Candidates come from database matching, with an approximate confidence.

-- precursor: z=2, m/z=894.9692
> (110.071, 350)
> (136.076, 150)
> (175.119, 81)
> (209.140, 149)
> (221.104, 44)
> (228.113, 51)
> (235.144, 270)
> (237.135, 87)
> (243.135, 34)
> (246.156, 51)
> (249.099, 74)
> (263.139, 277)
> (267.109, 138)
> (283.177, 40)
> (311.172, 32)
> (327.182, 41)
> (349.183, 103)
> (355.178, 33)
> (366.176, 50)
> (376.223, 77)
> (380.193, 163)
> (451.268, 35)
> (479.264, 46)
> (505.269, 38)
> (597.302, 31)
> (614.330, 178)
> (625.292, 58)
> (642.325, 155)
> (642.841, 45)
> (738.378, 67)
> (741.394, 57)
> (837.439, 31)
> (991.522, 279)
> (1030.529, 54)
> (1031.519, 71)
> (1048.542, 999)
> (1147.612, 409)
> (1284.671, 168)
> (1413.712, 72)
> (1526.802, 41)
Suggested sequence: YVLEHVGPGVIFESSR (99%)
Modifications: none | Formula: C82H125N21O24 | Theoretical neutral mass: 1787.9206 Da | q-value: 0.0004 | Stretches of unproven order: Y1-V2, P8-G9, F12-E13
Interpreted peaks: 110.071 [Imm-H], 136.076 [Imm-Y], 175.119 [y1], 209.140 [internal HV-28], 235.144 [a2], 237.135 [internal HV], 243.135 [internal LE], 249.099 [internal EH-18], 263.139 [b2], 267.109 [internal EH], 311.172 [internal VGPG], 349.183 [y3], 366.176 [internal EHV], 376.223 [b3], 380.193 [internal LEH], 479.264 [internal VLEH], 505.269 [b4], 614.330 [a5], 625.292 [y5], 642.325 [b5], 642.841 [y12^2], 738.378 [y6], 741.394 [b6], 837.439 [y7], 991.522 [y9], 1030.529 [y10-18], 1031.519 [y10-17], 1048.542 [y10], 1147.612 [y11], 1284.671 [y12], 1413.712 [y13], 1526.802 [y14]

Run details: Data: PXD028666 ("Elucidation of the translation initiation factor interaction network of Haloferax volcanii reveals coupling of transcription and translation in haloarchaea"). Species sampled: Haloferax volcanii. Sample conditions: material: cytoplasmic extract, nickel affinity eluate; extract: His6-tag co-affinity isolation, tryptic digest. The digesting enzyme was trypsin. Acquisition details: instrument LTQ Orbitrap Velos, fragmentation HCD.